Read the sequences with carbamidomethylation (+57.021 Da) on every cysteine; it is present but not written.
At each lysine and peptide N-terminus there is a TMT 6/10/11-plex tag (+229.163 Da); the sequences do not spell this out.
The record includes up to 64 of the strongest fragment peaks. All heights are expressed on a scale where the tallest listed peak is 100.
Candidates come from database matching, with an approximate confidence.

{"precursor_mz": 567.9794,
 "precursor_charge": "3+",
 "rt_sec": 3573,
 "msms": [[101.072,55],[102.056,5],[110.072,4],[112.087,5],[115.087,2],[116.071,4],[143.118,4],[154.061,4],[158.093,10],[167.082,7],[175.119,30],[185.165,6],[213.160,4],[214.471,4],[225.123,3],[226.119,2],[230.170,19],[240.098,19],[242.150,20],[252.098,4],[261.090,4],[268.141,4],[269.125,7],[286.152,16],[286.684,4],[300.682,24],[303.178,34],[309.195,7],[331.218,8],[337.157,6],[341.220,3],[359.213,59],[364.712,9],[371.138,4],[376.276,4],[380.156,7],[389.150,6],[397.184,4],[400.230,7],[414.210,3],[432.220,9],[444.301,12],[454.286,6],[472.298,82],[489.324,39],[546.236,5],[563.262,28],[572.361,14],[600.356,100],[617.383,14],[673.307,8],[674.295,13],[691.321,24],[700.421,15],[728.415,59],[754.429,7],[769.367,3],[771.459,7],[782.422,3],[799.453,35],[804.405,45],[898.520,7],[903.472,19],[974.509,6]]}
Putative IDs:
1. ELQQAVLQMEQR (prob. 99%)
Mods: only the fixed ones | Chemical formula: C69[13C]4H125N20[15N]O23S | Calculated monoisotopic mass: 1700.9082 Da | Intensity explained: 80% | Bond coverage: 11 of 11 | From protein: Nucleobindin-1 (Nucb1, Q02819) | Taxon: Mus musculus
Fragment ions: [(101.072, "Imm-Q"), (102.056, "Imm-E"), (112.087, "Imm-R-NH3"), (158.093, "y1-NH3"), (175.119, "y1"), (185.165, "internal VL-CO"), (213.160, "internal VL"), (230.170, "whole tag"), (242.150, "internal LQ"), (261.090, "internal ME"), (286.152, "y2-NH3"), (303.178, "y2"), (331.218, "a1"), (337.157, "y5-H2O++"), (341.220, "internal VLQ"), (359.213, "b1"), (371.138, "internal QME-H2O"), (389.150, "internal QME"), (414.210, "y3-H2O"), (432.220, "y3"), (444.301, "a2"), (454.286, "b2-H2O"), (472.298, "b2"), (546.236, "y4-NH3"), (563.262, "y4"), (572.361, "a3"), (600.356, "b3"), (673.307, "y5-H2O"), (674.295, "y5-NH3"), (691.321, "y5"), (700.421, "a4"), (728.415, "b4"), (771.459, "a5"), (782.422, "b5-NH3"), (799.453, "b5"), (804.405, "y6"), (898.520, "b6"), (903.472, "y7"), (974.509, "y8")]

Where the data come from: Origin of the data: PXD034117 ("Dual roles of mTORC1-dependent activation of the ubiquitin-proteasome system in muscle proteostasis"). Species: Mus musculus. Experimental condition: material: skeletal muscle. Proteins were cut into peptides with trypsin. Measurements were performed with Q Exactive HF as the instrument.